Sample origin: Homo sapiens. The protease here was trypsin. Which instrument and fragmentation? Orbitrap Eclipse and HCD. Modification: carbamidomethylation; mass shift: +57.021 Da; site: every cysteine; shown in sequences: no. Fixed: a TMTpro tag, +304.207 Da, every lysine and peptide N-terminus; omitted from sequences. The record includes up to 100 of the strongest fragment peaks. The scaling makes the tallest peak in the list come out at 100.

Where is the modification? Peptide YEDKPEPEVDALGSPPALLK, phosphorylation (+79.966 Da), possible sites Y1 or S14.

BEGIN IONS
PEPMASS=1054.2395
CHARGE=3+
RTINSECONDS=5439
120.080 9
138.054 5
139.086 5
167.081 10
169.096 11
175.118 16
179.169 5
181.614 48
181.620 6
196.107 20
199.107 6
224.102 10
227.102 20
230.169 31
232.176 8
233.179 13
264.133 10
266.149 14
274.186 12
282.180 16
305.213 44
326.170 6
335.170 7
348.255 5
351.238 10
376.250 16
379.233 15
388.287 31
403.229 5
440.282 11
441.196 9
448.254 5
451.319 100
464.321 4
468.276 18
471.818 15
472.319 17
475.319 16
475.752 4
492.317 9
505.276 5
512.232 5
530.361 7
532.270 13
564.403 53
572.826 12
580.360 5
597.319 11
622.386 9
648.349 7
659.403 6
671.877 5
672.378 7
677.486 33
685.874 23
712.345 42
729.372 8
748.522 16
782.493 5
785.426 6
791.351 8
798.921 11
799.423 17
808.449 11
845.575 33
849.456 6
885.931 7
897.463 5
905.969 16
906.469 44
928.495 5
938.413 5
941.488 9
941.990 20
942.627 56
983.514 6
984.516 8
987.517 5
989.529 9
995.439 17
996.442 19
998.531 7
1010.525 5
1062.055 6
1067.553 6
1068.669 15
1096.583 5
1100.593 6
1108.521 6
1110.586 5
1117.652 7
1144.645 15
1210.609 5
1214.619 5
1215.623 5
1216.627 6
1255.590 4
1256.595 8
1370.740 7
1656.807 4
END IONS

The site is S14: YEDKPEPEVDALGS[Phospho]PPALLK. b1 at 468.276, b6++ at 685.874 and b3 at 712.345 can be matched with the modification on S14, but not with it on Y1.

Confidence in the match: firm, 99%
Marked peaks: int PPA 266.15, int PAL 282.18, intact tag 305.21, int PEV 326.17, int PPAL 379.23, a1 440.28, int PEVD 441.20, y1 451.32, b1 468.28, y6++ 471.82, y6++ M+1 472.32, int PPALL 492.32, int PEVDA 512.23, y2 564.40, b4++ 572.83, b2 597.32, int KPE 659.40, y3 677.49, b6++ 685.87, b3 712.35, y4 748.52, b8++ 798.92, b8++ M+1 799.42, y5 845.58, b10-NH3++ 897.46, b10++ 905.97, b11++ 941.49, y6 942.63, y8-H3PO4 1068.67, b4 1144.65, b6 1370.74